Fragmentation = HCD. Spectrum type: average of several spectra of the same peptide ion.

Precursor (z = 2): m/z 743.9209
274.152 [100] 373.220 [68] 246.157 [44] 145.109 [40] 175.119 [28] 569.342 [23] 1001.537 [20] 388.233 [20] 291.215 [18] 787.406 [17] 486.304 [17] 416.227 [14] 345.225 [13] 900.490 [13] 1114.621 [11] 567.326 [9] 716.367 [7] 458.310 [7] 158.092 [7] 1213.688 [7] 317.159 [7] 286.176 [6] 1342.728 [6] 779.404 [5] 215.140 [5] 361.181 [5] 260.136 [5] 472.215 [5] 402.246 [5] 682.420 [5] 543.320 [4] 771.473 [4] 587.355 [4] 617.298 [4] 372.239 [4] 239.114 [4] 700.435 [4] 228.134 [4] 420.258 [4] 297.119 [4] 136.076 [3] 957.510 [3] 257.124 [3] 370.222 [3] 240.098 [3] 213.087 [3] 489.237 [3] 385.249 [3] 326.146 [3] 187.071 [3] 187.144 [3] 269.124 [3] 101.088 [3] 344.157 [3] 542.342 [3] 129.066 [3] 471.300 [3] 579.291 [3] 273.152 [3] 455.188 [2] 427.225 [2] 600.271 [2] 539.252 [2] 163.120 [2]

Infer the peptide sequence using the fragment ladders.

The 2+ precursor at m/z 743.9209 corresponds to a neutral mass of 1485.827 Da.

Here is the y series, read from the C-terminus and starting from water plus a proton (19.018):
y1 175.119: +156.101 = R
y? 361.181: +186.062 = possibly W, or A + D, or E + G (order not shown)
y? 489.237: +128.056 = Q
y? 617.298: +128.061 = Q
y? 716.367: +99.069 = V
y? 787.406: +71.039 = A
y? 900.490: +113.084 = L/I
y? 1001.537: +101.047 = T
y? 1114.621: +113.084 = L/I
y? 1213.688: +99.067 = V
Taking the last y ion from MH+ leaves 273.15 = E with the terminal +144.10

b ladder, read from the N-terminal end, beginning with a proton (1.007):
b1 274.152: +273.145 = E with the terminal +144.10
b2 373.220: +99.068 = V
b3 486.304: +113.084 = L/I
b4 587.355: +101.051 = T
b5 700.435: +113.080 = L/I
b6 771.473: +71.038 = A

The steps fix [+144.1021]-EVLTLAVQQ[gap 186.062]R, where a mass stands for residues that they leave open. L stands for leucine or isoleucine, which have the same mass.

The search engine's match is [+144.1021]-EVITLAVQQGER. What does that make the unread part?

Gap 186.062 -> GE (186.064)
The whole peptide comes to 1485.827 Da, against 1485.827 measured.

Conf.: very high, 99%
Fragment annotation: b1 274.152 | b2 373.220 | a1 246.157 | intact tag 145.109 | y1 175.119 | b4-H2O 569.342 | y9 1001.537 | y7 787.406 | b3 486.304 | a2 345.225 | y8 900.490 | y10 1114.621 | y6 716.367 | a3 458.310 | y1-NH3 158.092 | y11 1213.688 | internal TLA 286.176 | internal IT 215.140 | y3 361.181 | y4-NH3 472.215 | b5-H2O 682.420 | b6 771.473 | b4 587.355 | y5 617.298 | b5 700.435 | internal VQ 228.134 | internal QQ 257.124 | y4 489.237 | internal TLAV 385.249 | internal GE 187.071 | internal IT-CO 187.144 | y3-NH3 344.157 | internal AVQQ 427.225 | y5-NH3 600.271